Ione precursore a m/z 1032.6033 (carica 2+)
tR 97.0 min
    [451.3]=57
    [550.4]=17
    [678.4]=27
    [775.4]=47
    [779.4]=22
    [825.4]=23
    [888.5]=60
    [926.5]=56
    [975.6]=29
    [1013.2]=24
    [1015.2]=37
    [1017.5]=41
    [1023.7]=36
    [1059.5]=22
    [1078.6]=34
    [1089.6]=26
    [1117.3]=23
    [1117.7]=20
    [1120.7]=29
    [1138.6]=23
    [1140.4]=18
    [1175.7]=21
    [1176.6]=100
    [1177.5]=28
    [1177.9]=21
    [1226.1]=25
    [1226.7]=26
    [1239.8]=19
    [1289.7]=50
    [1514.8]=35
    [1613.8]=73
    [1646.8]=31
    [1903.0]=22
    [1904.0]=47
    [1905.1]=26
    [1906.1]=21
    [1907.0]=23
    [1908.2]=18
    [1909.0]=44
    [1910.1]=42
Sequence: [TMTpro]-LSGNVLSYTFQVK[TMTpro] [high]
Formula: C83[13C]14H156N18[15N]4O26
Monoisotopic mass: 2063.1912 Da
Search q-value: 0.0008
Order not fixed by the main ion series: S2-V5
Marked peaks:
451.3 → y1
550.4 → y2
678.4 → y3
775.4 → b5
825.4 → y4
888.5 → b6
926.5 → y5
975.6 → b7
1023.7 → prec-H2O++
1089.6 → y6
1120.7 → b8-H2O
1138.6 → b8
1176.6 → y7
1177.5 → y7 isotope
1239.8 → b9
1289.7 → y8
1514.8 → b11
1613.8 → b12
1646.8 → y12

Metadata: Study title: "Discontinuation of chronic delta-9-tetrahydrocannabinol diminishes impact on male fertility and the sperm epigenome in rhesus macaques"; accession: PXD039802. Organism of origin: Macaca mulatta. The proteins were cleaved with trypsin. Instrument for these spectra: Orbitrap Fusion. Expect fragment mass errors of up to 0.5 m/z.